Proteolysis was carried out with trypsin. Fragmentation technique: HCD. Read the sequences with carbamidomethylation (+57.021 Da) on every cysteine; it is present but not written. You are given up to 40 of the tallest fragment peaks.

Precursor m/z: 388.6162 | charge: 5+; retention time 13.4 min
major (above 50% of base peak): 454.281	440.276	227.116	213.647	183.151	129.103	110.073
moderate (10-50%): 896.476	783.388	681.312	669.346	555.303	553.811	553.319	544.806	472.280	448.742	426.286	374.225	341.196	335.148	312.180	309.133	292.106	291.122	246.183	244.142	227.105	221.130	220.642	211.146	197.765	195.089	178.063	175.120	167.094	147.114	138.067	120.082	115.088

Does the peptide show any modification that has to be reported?
Yes, specifically deamidation on N14.

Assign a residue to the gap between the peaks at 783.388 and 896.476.
A residue mass of 113.084, that of leucine or isoleucine (L/I), matches the observed gap of 113.088.

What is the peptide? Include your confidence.
SRPLANGHPILNNN[+0.9840]HRK
Confidence: 0.98
Close rivals: none

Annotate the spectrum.
147.114 is y1; 440.276 is y3; 220.642 is y3++; 555.303 is y4; 669.346 is y5; 783.388 is y6; 896.476 is y7; 448.742 is y7++; 553.811 is y9++; 244.142 is b2; 341.196 is b3; 454.281 is b4; 129.103 is y1-H2O; 227.116 is b2-NH3; 426.286 is a4; 167.094 is internal-GH-CO; 183.151 is internal-PL-CO; 195.089 is internal-GH; 211.146 is internal-PL; 309.133 is internal-NGH; 110.073 is immonium H

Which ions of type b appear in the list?
b2, b3 and b4.

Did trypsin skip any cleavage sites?
The count is 1, after R16.

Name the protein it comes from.
Ceramide synthase 2 (CERS2, Q96G23), residues 362 to 378.